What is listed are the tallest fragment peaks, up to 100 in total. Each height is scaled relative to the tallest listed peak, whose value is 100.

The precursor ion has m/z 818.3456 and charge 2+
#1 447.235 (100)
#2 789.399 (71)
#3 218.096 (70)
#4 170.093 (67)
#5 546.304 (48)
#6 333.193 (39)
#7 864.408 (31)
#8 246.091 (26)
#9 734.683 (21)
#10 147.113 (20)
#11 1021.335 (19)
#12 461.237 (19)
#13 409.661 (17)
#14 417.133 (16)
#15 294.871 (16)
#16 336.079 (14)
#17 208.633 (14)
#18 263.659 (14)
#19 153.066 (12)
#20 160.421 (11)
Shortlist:
1) NMDENDQGWVNWK, 0.99
Mods: none
Elemental formula: C70H98N20O24S
Calculated mass: 1634.6784 Da
Bond coverage: 6 of 12
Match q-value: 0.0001
From protein: tRNA methyltransferase 10 homolog A (Trmt10a, Q8C1Z8)
Location: 152-164
Protein's organism: Mus musculus
Observed mass: 1634.677 Da
Ion assignments: 147.113 is y1 | 218.096 is a2 | 246.091 is b2 | 333.193 is y2 | 447.235 is y3 | 546.304 is y4 | 789.399 is y6

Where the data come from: Organism: Mus musculus. Digest: trypsin. Spectrometer: Q Exactive HF. These are deconvoluted peaks, so an ion of higher charge, the precursor included, can appear at its 1+ m/z.